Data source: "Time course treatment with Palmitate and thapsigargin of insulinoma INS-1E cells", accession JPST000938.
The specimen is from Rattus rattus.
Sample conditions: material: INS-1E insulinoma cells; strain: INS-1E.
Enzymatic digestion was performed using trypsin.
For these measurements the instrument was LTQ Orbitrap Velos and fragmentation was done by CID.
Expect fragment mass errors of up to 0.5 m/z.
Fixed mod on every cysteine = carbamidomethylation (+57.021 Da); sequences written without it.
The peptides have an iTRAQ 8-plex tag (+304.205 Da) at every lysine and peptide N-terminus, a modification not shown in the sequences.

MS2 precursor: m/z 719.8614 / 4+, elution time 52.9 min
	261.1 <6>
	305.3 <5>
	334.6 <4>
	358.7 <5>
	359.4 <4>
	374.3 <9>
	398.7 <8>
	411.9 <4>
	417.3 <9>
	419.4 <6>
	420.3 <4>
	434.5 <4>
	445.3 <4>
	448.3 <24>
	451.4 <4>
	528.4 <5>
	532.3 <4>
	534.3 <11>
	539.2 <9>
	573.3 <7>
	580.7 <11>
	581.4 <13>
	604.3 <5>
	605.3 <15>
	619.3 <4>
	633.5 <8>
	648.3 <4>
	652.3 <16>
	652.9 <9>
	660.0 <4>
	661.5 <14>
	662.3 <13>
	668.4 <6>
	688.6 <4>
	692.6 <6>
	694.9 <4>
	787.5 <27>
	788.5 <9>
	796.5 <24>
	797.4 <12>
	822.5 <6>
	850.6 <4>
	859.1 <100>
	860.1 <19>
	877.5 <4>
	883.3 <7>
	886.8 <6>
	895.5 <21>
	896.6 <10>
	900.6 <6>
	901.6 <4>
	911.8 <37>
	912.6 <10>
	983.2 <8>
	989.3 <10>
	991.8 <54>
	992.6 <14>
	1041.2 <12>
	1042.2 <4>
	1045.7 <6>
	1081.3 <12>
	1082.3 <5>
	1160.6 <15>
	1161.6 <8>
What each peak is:
- 417.3: y3 +LER
- 619.3: y5 +SD
- 787.5: y7 +AP
- 900.6: y8 +I
- 1160.6: y10 +PY
- 580.7: y10^2
- 911.8: y14^2
- 991.8: y15^2 +C
- 661.5: y15^3
- 1041.2: y16^2 +V
- 539.2: b2 +SM[+15.9949]
- 668.4: b3 +E
- 796.5: b4 +Q
- 895.5: b5 +V
- 448.3: b5^2
- 859.1: b10^2
- 989.3: b12^2 +PY
- 1081.3: b14^2 +IA
- 877.5: b5-H2O
- 788.5: y7 isotope
- 797.4: b4 isotope
- 896.6: b5 isotope
- 901.6: y8 isotope
- 1161.6: y10 isotope
Best match: SM[+15.9949]EQVCGGDKPYIAPSDLER (prob. 0.99)
Modified residues: oxidation on M2
Molecular formula: C108[13C]14H198N32[15N]2O41S2
Calculated monoisotopic mass: 2875.4306 Da
Mass error: -4.9 ppm
Share of listed intensity explained: 61%
Bond coverage: 11 of 19
Measured neutral mass: 2875.416 Da